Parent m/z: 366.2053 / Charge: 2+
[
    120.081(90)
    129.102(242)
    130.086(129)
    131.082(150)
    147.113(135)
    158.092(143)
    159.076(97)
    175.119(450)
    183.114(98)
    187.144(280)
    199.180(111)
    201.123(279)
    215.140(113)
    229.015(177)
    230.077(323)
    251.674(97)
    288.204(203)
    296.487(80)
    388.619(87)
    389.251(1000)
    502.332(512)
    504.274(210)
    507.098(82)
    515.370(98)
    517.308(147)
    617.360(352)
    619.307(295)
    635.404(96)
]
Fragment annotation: 175.119 -> y1; 288.204 -> y2; 389.251 -> y3; 502.332 -> y4; 251.674 -> y4^2+; 617.360 -> y5; 230.077 -> b3; 158.092 -> y1-NH3; 187.144 -> int. IT-CO; 215.140 -> int. IT
Proposed peptide: GGDITLR (confident, 99%)
Modifications: none | Molecular formula: C30H54N10O11 | Precursor mass error: -1.8 ppm | Matched intensity: 57% | Protein match: Protein NDRG2 (NDRG2, Q9UN36) | Residues: 248-254 | Species: Homo sapiens | Order not fixed by the main ion series: none

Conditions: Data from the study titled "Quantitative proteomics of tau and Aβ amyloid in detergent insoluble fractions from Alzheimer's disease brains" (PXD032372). The sample was prepared from Homo sapiens. Recorded for this sample: material: frontal cortex; clinical group: Alzheimer's disease. The protease used was trypsin. Fragment spectra were generated by HCD and measured on Orbitrap Eclipse.